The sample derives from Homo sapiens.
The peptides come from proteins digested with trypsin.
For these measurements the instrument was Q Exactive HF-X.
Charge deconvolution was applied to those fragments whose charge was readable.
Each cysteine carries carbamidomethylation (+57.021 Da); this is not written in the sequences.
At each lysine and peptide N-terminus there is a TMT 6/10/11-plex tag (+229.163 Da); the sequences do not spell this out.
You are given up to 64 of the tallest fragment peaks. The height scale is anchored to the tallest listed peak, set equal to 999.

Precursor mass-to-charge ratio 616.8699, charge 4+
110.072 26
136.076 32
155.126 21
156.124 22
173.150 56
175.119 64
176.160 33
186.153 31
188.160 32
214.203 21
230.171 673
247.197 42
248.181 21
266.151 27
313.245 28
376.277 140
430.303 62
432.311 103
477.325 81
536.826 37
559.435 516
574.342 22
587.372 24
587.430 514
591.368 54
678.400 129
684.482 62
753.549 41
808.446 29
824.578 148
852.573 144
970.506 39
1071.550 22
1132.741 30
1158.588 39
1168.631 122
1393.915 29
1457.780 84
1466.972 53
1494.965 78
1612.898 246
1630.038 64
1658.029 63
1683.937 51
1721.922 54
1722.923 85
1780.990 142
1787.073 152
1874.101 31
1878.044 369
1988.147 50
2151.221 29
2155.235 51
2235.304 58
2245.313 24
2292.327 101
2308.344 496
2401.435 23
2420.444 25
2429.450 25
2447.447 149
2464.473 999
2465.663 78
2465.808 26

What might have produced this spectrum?
KPPAPKSTYESNTK (0.99)

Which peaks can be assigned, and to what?
m/z 376.277: y1+
m/z 477.325: y2+
m/z 591.368: y3+
m/z 678.400: y4+
m/z 970.506: y6+
m/z 1071.550: y7+
m/z 1158.588: y8+
m/z 1612.898: y10+
m/z 1683.937: y11+
m/z 1780.990: y12+
m/z 1878.044: y13+
m/z 587.430: b1+
m/z 684.482: b2+
m/z 852.573: b4+
m/z 1393.915: b7+
m/z 1494.965: b8+
m/z 1658.029: b9+
m/z 1787.073: b10+
m/z 1874.101: b11+
m/z 1988.147: b12+
m/z 574.342: y3-NH3+
m/z 559.435: a1+
m/z 824.578: a4+
m/z 1466.972: a8+
m/z 1630.038: a9+
m/z 2464.473: precursor+
m/z 266.151: int(PPA)
m/z 136.076: imm(Y)
m/z 230.171: cleaved tag

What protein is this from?
Cytotoxic granule associated RNA binding protein TIA1 (TIA1, P31483), residues 185 to 198.

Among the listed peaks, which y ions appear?
y1, y2, y3, y4, y6, y7, y8, y10, y11, y12 and y13.

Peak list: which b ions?
b1, b2, b4, b7, b8, b9, b10, b11 and b12.